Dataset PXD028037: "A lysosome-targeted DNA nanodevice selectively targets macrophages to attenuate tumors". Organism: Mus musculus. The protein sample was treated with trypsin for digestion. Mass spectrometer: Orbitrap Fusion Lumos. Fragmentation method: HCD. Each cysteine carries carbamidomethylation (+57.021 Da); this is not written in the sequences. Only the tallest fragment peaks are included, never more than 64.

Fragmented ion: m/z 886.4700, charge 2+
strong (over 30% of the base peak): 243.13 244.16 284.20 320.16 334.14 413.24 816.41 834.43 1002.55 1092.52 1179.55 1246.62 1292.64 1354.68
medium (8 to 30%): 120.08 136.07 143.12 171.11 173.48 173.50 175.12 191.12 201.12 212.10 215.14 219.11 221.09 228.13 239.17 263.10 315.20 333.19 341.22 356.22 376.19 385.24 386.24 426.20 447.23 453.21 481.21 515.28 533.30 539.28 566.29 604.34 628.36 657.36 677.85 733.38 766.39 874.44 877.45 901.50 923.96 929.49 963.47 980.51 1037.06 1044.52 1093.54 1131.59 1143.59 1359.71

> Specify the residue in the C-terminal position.
Residue: lysine (K).

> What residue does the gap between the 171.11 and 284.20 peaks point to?
A residue mass of 113.08, that of leucine or isoleucine (L/I), matches the observed gap of 113.09.

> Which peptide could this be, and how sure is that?
GILEIN[Deamidated]ETSSVLEAAPK, 99%

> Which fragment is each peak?
143.12 is a2 | 171.11 is b2 | 244.16 is y2 | 284.20 is b3 | 315.20 is y3 | 356.22 is int. ILE | 385.24 is a4 | 386.24 is y4 | 413.24 is b4 | 515.28 is y5 | 566.29 is y11++ | 628.36 is y6 | 877.45 is p-H2O++ | 901.50 is y9 | 1002.55 is y10 | 1131.59 is y11 | 1246.62 is y12 | 1359.71 is y13

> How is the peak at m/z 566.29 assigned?
That peak, m/z 566.29, is y11++: the last 11 residues (ETSSVLEAAPK), charge 2+.

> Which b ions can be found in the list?
b2, b3 and b4.

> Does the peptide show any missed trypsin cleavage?
There are none.